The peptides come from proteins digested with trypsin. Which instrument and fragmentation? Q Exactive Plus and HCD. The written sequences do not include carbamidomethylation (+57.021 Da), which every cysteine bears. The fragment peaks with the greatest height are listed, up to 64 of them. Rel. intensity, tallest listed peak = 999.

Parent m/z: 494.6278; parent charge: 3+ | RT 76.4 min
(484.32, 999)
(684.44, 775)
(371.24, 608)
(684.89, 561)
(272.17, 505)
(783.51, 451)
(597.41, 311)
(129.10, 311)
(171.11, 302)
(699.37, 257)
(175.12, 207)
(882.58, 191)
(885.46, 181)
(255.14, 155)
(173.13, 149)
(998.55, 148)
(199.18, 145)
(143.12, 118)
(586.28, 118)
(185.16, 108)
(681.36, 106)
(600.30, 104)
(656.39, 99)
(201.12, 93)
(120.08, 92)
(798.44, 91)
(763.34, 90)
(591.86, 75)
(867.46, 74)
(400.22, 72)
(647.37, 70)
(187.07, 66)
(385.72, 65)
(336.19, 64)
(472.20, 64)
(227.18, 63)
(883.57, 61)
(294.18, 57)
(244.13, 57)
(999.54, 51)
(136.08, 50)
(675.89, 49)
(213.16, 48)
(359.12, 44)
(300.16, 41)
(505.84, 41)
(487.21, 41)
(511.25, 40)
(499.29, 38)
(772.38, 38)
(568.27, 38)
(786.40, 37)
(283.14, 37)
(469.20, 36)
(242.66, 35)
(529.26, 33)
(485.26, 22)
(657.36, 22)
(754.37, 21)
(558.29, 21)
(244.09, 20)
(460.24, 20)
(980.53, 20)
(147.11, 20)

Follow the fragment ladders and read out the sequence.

Precursor record: m/z 494.6278 | charge 3+ | neutral mass 1480.862 Da.

Start at 19.018 (water plus a proton) and follow the y series from the C-terminus:
y1 175.12: +156.10 = R
y2 272.17: +97.05 = P
y3 371.24: +99.07 = V
y4 484.32: +113.08 = L/I
y5 597.41: +113.09 = L/I
y6 684.44: +87.03 = S
y7 783.51: +99.07 = V
y8 882.58: +99.07 = V
The whole peptide (MH+) lies 599.29 above the last y ion, matching residues not identified by this step

Take a proton (1.007) as the start and read the b series from the N-terminus:
b2 171.11: +170.10 = tentatively A + V, or G + L/I, order unknown
b3 300.16: +129.05 = E
b5 472.20: +172.04 = tentatively D + G, order unknown
b6 600.30: +128.10 = K
b7 699.37: +99.07 = V
b8 798.44: +99.07 = V
b9 885.46: +87.02 = S
b10 998.55: +113.09 = L/I

From these steps alone: [170.10 Da]E[172.04 Da]KVVSLLVPR. L is written for L/I.

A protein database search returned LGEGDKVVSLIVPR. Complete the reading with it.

170.10: LG, 170.106 by calculation
172.04: GD, 172.048 by calculation
The whole peptide comes to 1480.861 Da, against 1480.862 measured.

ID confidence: 99%
Ion assignments:
a2 143.12
b2 171.11
internal-SL-CO 173.13
y1 175.12
internal-IV-CO 185.16
internal-GE 187.07
internal-LI-CO 199.18
internal-SL 201.12
internal-IV 213.16
internal-LI 227.18
y4²⁺ 242.66
internal-GEG 244.09
internal-DK 244.13
y2-NH3 255.14
y2 272.17
b3 300.16
internal-GEGD 359.12
y3 371.24
internal-GDKV 400.22
b5 472.20
y4 484.32
y9²⁺ 505.84
y11²⁺ 591.86
y5 597.41
b6 600.30
y12-H2O²⁺ 647.37
y12²⁺ 656.39
y13-H2O²⁺ 675.89
b7-H2O 681.36
y6 684.44
y13²⁺ 684.89
b7 699.37
y7 783.51
b8 798.44
b9-H2O 867.46
y8 882.58
b9 885.46
b10-H2O 980.53
b10 998.55